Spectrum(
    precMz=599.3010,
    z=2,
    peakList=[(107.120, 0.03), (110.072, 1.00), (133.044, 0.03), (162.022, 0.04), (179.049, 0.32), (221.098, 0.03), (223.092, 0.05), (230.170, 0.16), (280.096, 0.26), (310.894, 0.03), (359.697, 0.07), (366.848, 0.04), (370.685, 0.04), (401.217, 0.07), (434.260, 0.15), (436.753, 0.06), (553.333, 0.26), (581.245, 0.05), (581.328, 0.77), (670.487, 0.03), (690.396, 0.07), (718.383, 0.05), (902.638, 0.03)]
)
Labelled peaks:
  110.072 immonium H
  133.044 immonium C(cam)
  179.049 y1
  230.170 tag ion
  280.096 y2
  359.697 b4^2
  401.217 b5-H2O^2
  434.260 b2
  553.333 a3
  581.328 b3
  690.396 a4
  718.383 b4
Candidate: [TMT6plex]-FGFHTVTC[Carbamidomethyl] [very high]
Chemical formula: C52[13C]4H81N12[15N]O14S
Monoisotopic mass: 1196.5851 Da
Taxon: Homo sapiens
Neutral mass: 1196.587 Da
Peptide ends: one end was not made by the enzyme
Order not fixed by the main ion series: F1-G2, T5-V6

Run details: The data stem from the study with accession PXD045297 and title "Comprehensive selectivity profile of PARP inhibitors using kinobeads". Species sampled: Homo sapiens. The sample: material: lysate mix of HEK293, K-562, HepG2 cells and placenta; method: kinobeads pull-down, TMT labelled. The proteins underwent trypsin digestion.